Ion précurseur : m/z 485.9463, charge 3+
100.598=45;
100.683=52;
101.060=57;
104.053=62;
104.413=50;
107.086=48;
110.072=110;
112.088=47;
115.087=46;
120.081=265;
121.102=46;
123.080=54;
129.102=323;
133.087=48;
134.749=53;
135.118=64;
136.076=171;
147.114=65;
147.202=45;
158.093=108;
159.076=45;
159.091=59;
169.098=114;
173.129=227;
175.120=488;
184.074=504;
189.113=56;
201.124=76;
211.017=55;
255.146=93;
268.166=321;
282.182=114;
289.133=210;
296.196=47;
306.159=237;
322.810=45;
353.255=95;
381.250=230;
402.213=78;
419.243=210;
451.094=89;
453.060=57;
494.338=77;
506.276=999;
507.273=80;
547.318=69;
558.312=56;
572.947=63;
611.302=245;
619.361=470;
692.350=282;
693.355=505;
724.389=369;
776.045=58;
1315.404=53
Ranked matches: {"IPAVIDDILSLMR": "99%"}
Modified residues: none | Molecular formula: C65H114N16O19S | Mass error: +0.3 ppm | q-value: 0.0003 | Protein match: LIM and Rho-GAP domain-containing protein (amyc, Q7SH40) | Position in protein: 851-863 | Taxon: Neurospora crassa | Precursor neutral mass: 1454.817 Da | Order not shown by the fragments: I1-A3
Matched peaks: 175.120 y1, 306.159 y2, 419.243 y3, 506.276 y4, 619.361 y5, 282.182 b3, 381.250 b4, 494.338 b5, 724.389 b7, 158.093 y1-NH3, 289.133 y2-NH3, 402.213 y3-NH3, 353.255 a4, 169.098 internal-PA, 173.129 internal-LS-CO, 201.124 internal-LS, 268.166 internal-PAV, 611.302 internal-PAVIDD, 104.053 immonium M, 112.088 immonium R-NH3

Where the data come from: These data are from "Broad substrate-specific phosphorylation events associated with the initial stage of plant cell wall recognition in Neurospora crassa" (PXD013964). The specimen is from Neurospora crassa. The sample: strain: FGSC 2489; genotype: wild type; medium: Vogel's salts, pre-grown on 2% sucrose; treatment: D-galacturonic acid + L-rhamnose; dose: 1 mM each; time: 2 minute. The digesting enzyme was trypsin. Spectra were acquired on Q Exactive.